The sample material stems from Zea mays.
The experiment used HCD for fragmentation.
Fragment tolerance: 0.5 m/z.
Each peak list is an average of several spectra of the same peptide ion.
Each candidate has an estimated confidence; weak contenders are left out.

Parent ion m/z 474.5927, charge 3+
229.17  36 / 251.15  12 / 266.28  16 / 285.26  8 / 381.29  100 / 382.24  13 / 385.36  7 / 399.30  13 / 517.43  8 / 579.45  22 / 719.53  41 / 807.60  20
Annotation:
- 381.29: y3 +PHK
- 579.45: y5 +VV
- 807.60: y7 +EV
- 266.28: y2-H2O
- 382.24: y3 isotope
Candidate: TDDLAVEVVVPHK
Posterior probability: 0.90
PTMs: none | Explained intensity: 58% | Bond coverage: 3 of 12